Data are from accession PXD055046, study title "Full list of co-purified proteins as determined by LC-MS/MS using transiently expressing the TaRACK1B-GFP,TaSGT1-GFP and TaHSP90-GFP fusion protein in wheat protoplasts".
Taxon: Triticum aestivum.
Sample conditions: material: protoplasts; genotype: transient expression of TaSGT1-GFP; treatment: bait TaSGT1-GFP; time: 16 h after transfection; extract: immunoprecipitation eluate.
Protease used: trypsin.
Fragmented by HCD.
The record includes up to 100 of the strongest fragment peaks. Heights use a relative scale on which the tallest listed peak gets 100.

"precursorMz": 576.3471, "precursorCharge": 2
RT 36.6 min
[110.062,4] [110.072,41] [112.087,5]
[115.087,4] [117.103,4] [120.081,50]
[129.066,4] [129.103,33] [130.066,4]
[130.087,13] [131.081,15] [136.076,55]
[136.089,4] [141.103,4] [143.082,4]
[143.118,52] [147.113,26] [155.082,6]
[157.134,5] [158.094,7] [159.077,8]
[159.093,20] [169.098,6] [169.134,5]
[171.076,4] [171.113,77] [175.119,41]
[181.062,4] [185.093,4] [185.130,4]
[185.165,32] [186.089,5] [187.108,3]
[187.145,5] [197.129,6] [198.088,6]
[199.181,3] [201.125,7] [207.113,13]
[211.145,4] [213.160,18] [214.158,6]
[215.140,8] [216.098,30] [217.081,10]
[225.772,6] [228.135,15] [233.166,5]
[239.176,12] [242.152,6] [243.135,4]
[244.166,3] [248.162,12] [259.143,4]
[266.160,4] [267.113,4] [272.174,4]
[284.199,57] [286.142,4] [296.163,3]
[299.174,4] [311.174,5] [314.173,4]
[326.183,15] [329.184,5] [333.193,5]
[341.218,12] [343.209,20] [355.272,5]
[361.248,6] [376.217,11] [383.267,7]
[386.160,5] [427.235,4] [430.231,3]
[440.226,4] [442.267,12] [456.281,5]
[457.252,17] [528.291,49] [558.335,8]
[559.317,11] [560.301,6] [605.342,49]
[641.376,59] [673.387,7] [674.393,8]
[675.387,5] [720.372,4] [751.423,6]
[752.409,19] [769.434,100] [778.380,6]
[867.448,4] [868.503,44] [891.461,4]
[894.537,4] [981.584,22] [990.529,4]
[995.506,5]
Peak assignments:
| m/z | ion |
|---|---|
| 112.087 | imm R-NH3 |
| 141.103 | internal PA-CO |
| 143.118 | a2 |
| 157.134 | internal IA-CO |
| 158.094 | y1-NH3 |
| 169.098 | internal PA |
| 171.113 | b2 |
| 175.119 | y1 |
| 185.130 | internal IA |
| 185.165 | internal VL-CO |
| 186.089 | internal AN |
| 213.160 | internal VL |
| 214.158 | internal QI-CO |
| 228.135 | internal VQ |
| 242.152 | internal QI |
| 284.199 | b3 |
| 299.174 | internal IAN |
| 326.183 | y3-NH3 |
| 341.218 | internal LVQ |
| 343.209 | y3 |
| 355.272 | a4 |
| 383.267 | b4 |
| 427.235 | internal QIAN |
| 440.226 | y4-NH3 |
| 457.252 | y4 |
| 528.291 | y5 |
| 641.376 | y6 |
| 752.409 | y7-NH3 |
| 769.434 | y7 |
| 868.503 | y8 |
| 981.584 | y9 |
Interpretation: AVLVQIANPAR (99%)
Modifications: none
Mass error: -2.3 ppm
Intensity explained: 52%
Backbone bonds with an ion: 8 of 10
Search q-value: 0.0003
Order not shown by the fragments: A1-V2, P9-A10